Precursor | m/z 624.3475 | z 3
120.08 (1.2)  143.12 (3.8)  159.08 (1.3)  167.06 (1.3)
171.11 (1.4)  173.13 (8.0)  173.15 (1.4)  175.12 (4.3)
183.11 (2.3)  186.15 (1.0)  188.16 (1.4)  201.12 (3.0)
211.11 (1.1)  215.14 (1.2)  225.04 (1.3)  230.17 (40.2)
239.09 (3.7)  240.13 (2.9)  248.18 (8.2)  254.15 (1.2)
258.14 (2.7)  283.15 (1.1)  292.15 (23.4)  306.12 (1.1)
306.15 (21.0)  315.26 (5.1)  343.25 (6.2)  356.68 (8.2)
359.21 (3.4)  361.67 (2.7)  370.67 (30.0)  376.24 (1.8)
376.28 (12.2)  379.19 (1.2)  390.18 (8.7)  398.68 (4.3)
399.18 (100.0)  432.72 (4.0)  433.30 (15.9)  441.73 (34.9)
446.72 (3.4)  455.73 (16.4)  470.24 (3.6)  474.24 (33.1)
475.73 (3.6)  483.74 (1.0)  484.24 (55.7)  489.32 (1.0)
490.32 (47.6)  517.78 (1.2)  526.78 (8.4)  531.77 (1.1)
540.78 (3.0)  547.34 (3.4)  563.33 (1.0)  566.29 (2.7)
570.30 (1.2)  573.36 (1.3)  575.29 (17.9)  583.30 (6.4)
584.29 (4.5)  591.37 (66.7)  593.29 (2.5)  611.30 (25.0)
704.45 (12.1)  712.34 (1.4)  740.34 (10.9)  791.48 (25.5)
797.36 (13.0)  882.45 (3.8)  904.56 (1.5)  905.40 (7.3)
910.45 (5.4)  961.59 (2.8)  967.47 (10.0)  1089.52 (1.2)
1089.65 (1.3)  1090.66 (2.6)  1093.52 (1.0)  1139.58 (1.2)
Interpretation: [+229.1629]-EDHEGLGISITGGK[+229.1629]
Estimated confidence: 99%
Mods: a TMT 6/10/11-plex tag on the N-terminus and a TMT 6/10/11-plex tag on K14; Formula: C75[13C]8H137N19[15N]2O27; Mass error: +0.3 ppm; Matched intensity: 80%; Source protein: Golgi-associated PDZ and coiled-coil motif-containing protein (GOPC, Q9HD26); Location: 294-307; Taxon: Homo sapiens
Interpreted peaks: internal-GL-CO (143.12) | internal-TG (159.08) | internal-GL (171.11) | internal-IS-CO (173.13) | internal-IS-H2O (183.11) | internal-IS (201.12) | internal-IT (215.14) | intact tag (230.17) | internal-GIS-H2O (240.13) | internal-GIS (258.14) | b3++ (306.15) | b1+ (359.21) | b4-H2O++ (361.67) | b4++ (370.67) | y1+ (376.28) | b5-H2O++ (390.18) | b5++ (399.18) | y2+ (433.30) | b6-H2O++ (446.72) | b6++ (455.73) | b2+ (474.24) | b7++ (484.24) | y3+ (490.32) | b8-H2O++ (531.77) | b8++ (540.78) | y4-H2O+ (573.36) | b9-H2O++ (575.29) | a3+ (583.30) | b9++ (584.29) | y4+ (591.37) | b3-H2O+ (593.29) | b3+ (611.30) | y5+ (704.45) | a4+ (712.34) | b4+ (740.34) | y6+ (791.48) | b5+ (797.36) | a6+ (882.45) | y7+ (904.56) | b6+ (910.45) | y8+ (961.59) | b7+ (967.47)

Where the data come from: Sample from Homo sapiens. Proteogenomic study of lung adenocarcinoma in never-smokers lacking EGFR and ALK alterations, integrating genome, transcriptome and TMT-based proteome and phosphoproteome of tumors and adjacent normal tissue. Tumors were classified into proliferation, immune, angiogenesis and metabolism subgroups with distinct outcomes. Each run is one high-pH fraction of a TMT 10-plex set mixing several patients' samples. The digestion used trypsin. MS instrument: Q Exactive | fragmentation: HCD.